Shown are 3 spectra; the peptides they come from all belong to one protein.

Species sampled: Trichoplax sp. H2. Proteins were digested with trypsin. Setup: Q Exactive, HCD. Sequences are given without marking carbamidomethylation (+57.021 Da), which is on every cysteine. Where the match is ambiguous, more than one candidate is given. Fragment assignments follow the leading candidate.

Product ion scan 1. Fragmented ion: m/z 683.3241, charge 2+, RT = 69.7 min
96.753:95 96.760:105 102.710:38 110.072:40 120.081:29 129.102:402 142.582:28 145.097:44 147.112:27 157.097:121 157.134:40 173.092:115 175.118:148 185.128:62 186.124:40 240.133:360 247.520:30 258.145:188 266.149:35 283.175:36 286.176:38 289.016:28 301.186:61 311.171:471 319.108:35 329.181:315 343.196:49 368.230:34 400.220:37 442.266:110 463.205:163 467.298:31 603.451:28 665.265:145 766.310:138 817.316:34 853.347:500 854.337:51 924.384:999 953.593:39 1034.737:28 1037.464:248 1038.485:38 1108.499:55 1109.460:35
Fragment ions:
  175.118 y(1) +R
  463.205 y(3) +CQ
  665.265 y(5) +SD
  766.310 y(6) +T
  853.347 y(7) +S
  924.384 y(8) +A
  1037.464 y(9) +I
  1108.499 y(10) +A
  157.097 b(2) +GV
  258.145 b(3) +T
  329.181 b(4) +A
  442.266 b(5) +I
  240.133 b(3)-H2O
  311.171 b(4)-H2O
  129.102 a(2)
  301.186 a(4)
  145.097 int(TA-CO)
  157.134 int(AI-CO)
  173.092 int(TA)
  185.128 int(AI)
  286.176 int(TAI)
  343.196 int(AIAS)
Peptide call: GVTAIASTSDCQR
Confidence: very high
Could also be: none close

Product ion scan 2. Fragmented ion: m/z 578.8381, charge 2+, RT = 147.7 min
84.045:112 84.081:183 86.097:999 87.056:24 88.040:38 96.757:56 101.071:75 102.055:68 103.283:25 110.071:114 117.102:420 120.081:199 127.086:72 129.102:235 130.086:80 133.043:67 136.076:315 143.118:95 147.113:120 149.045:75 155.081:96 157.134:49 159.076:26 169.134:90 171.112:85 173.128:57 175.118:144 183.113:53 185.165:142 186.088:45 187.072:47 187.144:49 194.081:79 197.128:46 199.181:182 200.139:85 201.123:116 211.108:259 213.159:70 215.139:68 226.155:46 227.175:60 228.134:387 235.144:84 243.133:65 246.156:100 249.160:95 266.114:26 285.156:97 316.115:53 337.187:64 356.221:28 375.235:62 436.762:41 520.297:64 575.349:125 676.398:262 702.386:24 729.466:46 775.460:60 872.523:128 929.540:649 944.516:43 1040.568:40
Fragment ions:
  175.118 y(1) +R
  375.235 y(3) +SL
  575.349 y(5) +SI
  676.398 y(6) +T
  775.460 y(7) +V
  872.523 y(8) +P
  436.762 y(8)^2
  929.540 y(9) +G
  228.134 b(2) +VQ
  285.156 b(3) +G
  1040.568 y(10)-NH3
  520.297 y(10)-H2O^2
  211.108 b(2)-NH3
  200.139 a(2)
  127.086 int(GP-CO)
  155.081 int(GP)
  169.134 int(PV-CO)
  173.128 int(VT-CO)
  183.113 int(VT-H2O)
  186.088 int(QG)
  197.128 int(PV)
  201.123 int(VT)
  84.045 Q-NH3 immonium
  86.097 L/I immonium
  101.071 Q immonium
Peptide call: VQGPVTSISLR
Confidence: very high
Could also be: none close

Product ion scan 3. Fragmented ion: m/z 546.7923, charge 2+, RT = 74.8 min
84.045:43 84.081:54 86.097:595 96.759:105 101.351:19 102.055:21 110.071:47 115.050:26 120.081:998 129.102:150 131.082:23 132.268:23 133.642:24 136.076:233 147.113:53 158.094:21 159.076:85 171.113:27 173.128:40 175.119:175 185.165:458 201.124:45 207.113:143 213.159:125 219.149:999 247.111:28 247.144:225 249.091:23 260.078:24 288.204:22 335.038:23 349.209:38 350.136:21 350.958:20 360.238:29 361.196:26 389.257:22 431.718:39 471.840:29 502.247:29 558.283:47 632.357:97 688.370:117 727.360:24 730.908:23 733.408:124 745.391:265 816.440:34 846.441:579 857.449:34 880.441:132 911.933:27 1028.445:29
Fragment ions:
  175.119 y(1) +R
  288.204 y(2) +L
  389.257 y(3) +T
  688.370 y(6) +GNQ
  745.391 y(7) +G
  846.441 y(8) +T
  247.144 b(2) +FV
  158.094 y(1)-NH3
  219.149 a(2)
  115.050 int(GG)
  131.082 int(TG-CO)
  159.076 int(TG)
  173.128 int(VT-CO)
  201.124 int(VT)
  84.045 Q-NH3 immonium
  86.097 L/I immonium
  120.081 F immonium
Peptide call: FVTGGNQTLR
Confidence: very high
Could also be: none close

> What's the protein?
Cilia- and flagella-associated protein 52 (TRIADDRAFT_53754, B3RQ27, Trichoplax adhaerens).

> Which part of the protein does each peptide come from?
FVTGGNQTLR (171-180), VQGPVTSISLR (291-301), GVTAIASTSDCQR (421-433).

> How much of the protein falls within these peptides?
The peptides cover 34 of the 622 residues, i.e. 5%.